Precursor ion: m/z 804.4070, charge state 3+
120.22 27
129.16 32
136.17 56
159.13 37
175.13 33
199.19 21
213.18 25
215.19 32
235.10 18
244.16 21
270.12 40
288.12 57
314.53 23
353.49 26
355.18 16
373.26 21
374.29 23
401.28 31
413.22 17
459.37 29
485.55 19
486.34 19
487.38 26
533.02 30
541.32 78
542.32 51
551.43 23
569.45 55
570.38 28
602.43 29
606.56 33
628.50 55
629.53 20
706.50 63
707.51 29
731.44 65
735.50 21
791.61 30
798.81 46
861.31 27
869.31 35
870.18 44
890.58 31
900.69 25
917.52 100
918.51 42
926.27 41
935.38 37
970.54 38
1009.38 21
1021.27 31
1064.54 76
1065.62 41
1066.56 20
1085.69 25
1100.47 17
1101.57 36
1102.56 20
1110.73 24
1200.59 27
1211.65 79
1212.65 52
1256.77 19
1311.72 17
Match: EIQDKLDQMVFFWEDIKAR (confident, 99%)
Mods: none
Share of listed intensity explained: 44%
Bonds covered: 11 of 18
Source protein: Microtubule-actin cross-linking factor 1, isoforms 6/7 (Macf1, Q69ZZ9)
Species: Mus musculus
Order not shown by the fragments: E1-Q3, D4-Q8, K17-A18
Annotated peaks:
| m/z | ion |
|---|---|
| 917.52 | y7 |
| 1211.65 | y9 |
| 1064.54 | y8 |
| 731.44 | y6 |
| 1212.65 | y9 iso1 |
| 798.81 | parent-H2O+++ |
| 918.51 | y7 iso1 |
| 1065.62 | y8 iso1 |
| 970.54 | b8 |
| 159.13 | imm W |
| 1101.57 | b9 |
| 606.56 | y9++ |
| 175.13 | y1 |
| 215.19 | a2 |
| 1021.27 | y16++ |
| 533.02 | y8++ |
| 459.37 | y7++ |
| 602.43 | y5 |
| 120.22 | imm F |
| 1200.59 | b10 |
| 487.38 | y4 |
| 551.43 | b9++ |
| 374.29 | y3 |
| 1102.56 | b9 iso1 |

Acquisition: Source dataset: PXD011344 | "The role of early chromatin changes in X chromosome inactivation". Source organism: Mus musculus. Conditions of this sample: strain: TX1072 female embryonic stem cell line or derived clone; material: embryonic stem cell nuclear extract; extract: anti-FLAG immunoprecipitation, on-bead digest. enzyme=trypsin. Precursors were fragmented using HCD; instrument: Orbitrap Fusion. Fragment m/z values are accurate only to about 0.5.